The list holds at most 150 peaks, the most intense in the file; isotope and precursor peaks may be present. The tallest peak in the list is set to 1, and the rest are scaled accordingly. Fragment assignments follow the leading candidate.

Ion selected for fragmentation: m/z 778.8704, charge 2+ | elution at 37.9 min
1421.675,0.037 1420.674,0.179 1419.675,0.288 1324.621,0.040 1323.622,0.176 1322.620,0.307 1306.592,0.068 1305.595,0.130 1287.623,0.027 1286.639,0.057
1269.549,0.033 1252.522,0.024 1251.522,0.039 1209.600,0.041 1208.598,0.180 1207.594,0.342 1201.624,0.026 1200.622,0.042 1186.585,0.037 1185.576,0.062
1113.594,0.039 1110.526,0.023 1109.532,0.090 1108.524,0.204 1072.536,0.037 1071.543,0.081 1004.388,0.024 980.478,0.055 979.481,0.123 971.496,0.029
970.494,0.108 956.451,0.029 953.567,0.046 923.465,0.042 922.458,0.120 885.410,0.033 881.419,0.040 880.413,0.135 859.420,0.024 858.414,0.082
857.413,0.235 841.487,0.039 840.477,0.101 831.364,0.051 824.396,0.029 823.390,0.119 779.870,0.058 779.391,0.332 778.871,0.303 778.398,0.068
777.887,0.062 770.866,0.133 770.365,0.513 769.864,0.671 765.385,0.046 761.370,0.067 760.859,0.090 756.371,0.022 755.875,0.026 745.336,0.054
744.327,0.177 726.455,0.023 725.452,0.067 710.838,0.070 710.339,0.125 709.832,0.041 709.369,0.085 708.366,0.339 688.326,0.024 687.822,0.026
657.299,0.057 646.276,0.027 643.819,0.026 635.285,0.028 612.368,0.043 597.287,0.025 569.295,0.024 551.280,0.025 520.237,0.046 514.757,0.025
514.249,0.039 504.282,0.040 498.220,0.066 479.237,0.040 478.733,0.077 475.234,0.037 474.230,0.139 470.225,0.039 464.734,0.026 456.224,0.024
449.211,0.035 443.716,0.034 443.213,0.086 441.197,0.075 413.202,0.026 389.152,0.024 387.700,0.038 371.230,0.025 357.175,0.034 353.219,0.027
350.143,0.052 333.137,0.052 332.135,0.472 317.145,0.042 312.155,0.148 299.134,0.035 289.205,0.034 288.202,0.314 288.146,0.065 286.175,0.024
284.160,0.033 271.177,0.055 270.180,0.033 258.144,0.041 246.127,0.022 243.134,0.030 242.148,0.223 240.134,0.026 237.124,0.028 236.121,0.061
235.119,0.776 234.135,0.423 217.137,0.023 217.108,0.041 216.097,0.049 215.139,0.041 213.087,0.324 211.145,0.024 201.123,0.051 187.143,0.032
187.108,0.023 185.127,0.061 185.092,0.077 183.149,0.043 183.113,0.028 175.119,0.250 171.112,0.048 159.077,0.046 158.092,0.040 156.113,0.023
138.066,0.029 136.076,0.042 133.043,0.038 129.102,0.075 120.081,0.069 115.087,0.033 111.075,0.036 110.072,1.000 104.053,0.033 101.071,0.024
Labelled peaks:
y1	175.12
y2	288.20
y4	504.28
y6	708.37
y7	823.39
y8	922.46
y9	1108.52
y10	1207.59
y11	1322.62
y12	1419.68
y12++	710.34
b2	235.12
b3	350.14
b4	449.21
b11	1269.55
y1-NH3	158.09
y2-NH3	271.18
y11-NH3	1305.60
b2-H2O	217.11
b3-H2O	332.14
b7-H2O	831.36
b11-H2O	1251.52
p-H2O++	769.86
p++	778.87
internal PD-CO	185.09
internal PD	213.09
internal EL-CO	215.14
internal EL	243.13
internal PDV	312.16
internal PDVE[Carbamidomethyl]	498.22
internal PDVE[Carbamidomethyl]V	597.29
imm H	110.07
imm F	120.08
imm H M+1	111.08
b2 M+1	236.12
y2 M+1	289.21
b3-H2O M+1	333.14
y6 M+1	709.37
y12++ M+1	710.84
p-H2O++ M+1	770.37
p-H2O++ M+2	770.87
y7 M+1	824.40
y8 M+1	923.47
y9 M+1	1109.53
y9 M+2	1110.53
y10 M+1	1208.60
y10 M+2	1209.60
b11-H2O M+1	1252.52
y11-NH3 M+1	1306.59
y11 M+1	1323.62
y11 M+2	1324.62
y12 M+1	1420.67
y12 M+2	1421.68
Best hit: HPDVE[Carbamidomethyl]VDGFSELR (toss-up) or HPDVEVD[Carbamidomethyl]GFSELR (long shot) or HPDVEVDGFSE[Carbamidomethyl]LR (long shot)
Same sequence; the site is what is uncertain.
Neutral mass: 1555.726 Da

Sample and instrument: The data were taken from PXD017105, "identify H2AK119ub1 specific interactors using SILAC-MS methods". The sample under study is from Homo sapiens. The sample: strain: HEK293T; material: nuclear extract pull-down; extract: mononucleosome pull-down, in-gel digest; bait: H2AK119ub1 mononucleosome and unmodified H2A mononucleosome mixed. Protease: trypsin. Acquisition: HCD on Q Exactive.